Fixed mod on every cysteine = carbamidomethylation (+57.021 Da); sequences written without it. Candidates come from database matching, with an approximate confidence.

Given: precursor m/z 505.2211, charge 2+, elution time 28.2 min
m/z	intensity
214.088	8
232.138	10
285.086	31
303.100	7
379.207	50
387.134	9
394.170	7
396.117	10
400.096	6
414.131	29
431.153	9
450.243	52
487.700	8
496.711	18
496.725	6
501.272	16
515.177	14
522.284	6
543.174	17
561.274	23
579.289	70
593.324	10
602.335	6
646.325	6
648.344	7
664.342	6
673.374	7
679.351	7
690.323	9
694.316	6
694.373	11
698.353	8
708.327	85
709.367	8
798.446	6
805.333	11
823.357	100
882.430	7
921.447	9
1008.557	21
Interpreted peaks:
232.138	y2 +GR
379.207	y3 +F
450.243	y4 +A
579.289	y5 +E
708.327	y6 +E
823.357	y7 +D
431.153	b3 +WDE
561.274	y5-H2O
690.323	y6-H2O
805.333	y7-H2O
496.711	precursor-NH3²⁺
Call: WDEEAFGR - very high, 99%
Chemical formula: C45H60N12O15; Error: -2.4 ppm; Matched intensity: 59%; Bond coverage: 6 of 7; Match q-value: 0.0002; Protein: Aminopeptidase N (pepN, P37893); Position in protein: 238-245; Taxon: Caulobacter vibrioides; Neutral mass: 1008.428 Da; Order not shown by the fragments: G7-R8

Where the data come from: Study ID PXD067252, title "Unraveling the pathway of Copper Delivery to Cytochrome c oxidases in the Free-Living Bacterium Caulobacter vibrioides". Source species: Caulobacter vibrioides NA1000. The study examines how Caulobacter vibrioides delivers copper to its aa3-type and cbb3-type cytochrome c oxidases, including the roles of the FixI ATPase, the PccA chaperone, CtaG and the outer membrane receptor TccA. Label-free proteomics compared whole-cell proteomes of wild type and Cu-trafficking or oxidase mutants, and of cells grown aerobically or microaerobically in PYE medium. Proteins were proteolysed with trypsin. Measurements were performed with timsTOF Pro as the instrument.